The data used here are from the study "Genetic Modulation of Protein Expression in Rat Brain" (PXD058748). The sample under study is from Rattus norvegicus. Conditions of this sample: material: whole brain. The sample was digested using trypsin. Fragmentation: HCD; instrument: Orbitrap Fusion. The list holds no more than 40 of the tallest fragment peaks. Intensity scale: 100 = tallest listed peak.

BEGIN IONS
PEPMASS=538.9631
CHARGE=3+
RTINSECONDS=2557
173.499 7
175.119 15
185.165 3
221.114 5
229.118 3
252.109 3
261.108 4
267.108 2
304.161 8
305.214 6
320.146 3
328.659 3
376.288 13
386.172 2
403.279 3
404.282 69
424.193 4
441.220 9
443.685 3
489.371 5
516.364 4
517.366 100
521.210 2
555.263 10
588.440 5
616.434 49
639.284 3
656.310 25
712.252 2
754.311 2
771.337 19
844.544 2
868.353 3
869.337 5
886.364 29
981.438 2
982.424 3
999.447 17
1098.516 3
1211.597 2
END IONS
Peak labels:
175.119 y1
304.161 y2
441.220 y3
221.114 y3²⁺
555.263 y4
656.310 y5
328.659 y5²⁺
771.337 y6
386.172 y6²⁺
886.364 y7
443.685 y7²⁺
999.447 y8
1098.516 y9
1211.597 y10
404.282 b1
517.366 b2
616.434 b3
844.544 b5
424.193 y3-NH3
639.284 y5-NH3
320.146 y5-NH3²⁺
754.311 y6-NH3
868.353 y7-H2O
869.337 y7-NH3
981.438 y8-H2O
982.424 y8-NH3
376.288 a1
489.371 a2
588.440 a3
229.118 int(LD)
252.109 int(NH)
267.108 int(HE)
305.214 tag ion
Potential peptides:
- [TMTpro]-VLVLDDTNHER: 99%
Calculated mass: 1613.8698 Da
Precursor error: -1.4 ppm
Explained intensity: 95%
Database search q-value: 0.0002
From protein: 2',3'-cyclic-nucleotide 3'-phosphodiesterase (Cnp, P13233)
Protein positions: 117-127
Order taken from the database: none